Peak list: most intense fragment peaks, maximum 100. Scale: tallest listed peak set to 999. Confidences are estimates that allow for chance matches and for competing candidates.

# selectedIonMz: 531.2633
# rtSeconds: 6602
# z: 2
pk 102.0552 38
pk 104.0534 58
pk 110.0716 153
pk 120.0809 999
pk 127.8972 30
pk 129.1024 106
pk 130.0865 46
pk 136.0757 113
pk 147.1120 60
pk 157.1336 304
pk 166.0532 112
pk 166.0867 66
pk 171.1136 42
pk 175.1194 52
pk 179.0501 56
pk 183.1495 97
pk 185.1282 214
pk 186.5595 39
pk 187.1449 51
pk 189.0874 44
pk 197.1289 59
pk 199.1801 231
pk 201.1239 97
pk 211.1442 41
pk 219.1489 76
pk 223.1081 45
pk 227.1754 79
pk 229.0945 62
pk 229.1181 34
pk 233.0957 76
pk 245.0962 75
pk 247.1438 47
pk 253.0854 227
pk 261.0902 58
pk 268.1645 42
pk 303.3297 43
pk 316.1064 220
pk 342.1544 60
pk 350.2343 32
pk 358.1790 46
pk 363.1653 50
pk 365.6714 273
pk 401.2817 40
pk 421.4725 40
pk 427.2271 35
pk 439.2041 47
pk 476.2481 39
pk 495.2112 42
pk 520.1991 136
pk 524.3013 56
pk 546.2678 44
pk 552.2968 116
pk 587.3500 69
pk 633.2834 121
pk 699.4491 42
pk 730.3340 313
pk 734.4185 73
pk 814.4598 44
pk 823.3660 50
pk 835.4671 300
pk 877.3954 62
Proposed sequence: ALFPLGFHC[+57.0215] (high, 99%)
PTMs: carbamidomethylation on C9
Precursor error: -4.1 ppm
Backbone bonds with an ion: 6 of 8
Observed mass: 1060.512 Da
Cleavage: one end was not made by the enzyme
Residues the ladder does not order: A1-L2, G6-F7
Peaks accounted for: 110.0716 immonium H | 120.0809 immonium F | 157.1336 a2 | 171.1136 int. LG | 179.0501 y1 | 183.1495 int. PL-28 | 185.1282 b2 | 211.1442 int. PL | 268.1645 int. PLG | 316.1064 y2 | 342.1544 int. GFH | 365.6714 y6^2 | 439.2041 y7^2 | 520.1991 y4 | 552.2968 int. PLGFH | 633.2834 y5 | 730.3340 y6 | 877.3954 y7

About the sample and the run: Digest: trypsin. Fragmentation was carried out by HCD.